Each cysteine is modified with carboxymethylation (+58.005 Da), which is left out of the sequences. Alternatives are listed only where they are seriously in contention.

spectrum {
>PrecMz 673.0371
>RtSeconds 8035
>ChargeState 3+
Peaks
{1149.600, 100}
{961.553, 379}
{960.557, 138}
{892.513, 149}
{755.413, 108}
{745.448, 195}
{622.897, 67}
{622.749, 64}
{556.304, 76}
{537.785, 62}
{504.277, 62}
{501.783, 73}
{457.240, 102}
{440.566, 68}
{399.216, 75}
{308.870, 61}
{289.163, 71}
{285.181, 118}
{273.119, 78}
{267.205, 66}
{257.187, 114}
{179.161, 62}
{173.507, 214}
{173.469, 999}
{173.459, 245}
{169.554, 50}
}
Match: SGQLAVQALEQFATVVEVK (highly likely, 90%)
Error: +0.2 ppm; Bonds covered: 7 of 18; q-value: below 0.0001
Annotation: y7 745.448, y8 +F 892.513, y10 +EQ 1149.600, b3 +SGQ 273.119, b5 +LA 457.240, b6 +V 556.304, b8 +QA 755.413, y9-H2O^2 501.783

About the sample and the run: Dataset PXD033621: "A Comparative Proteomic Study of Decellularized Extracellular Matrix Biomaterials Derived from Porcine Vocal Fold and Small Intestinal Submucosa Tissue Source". The sample was prepared from Sus scrofa. Digest: trypsin. Data were collected on Orbitrap Fusion.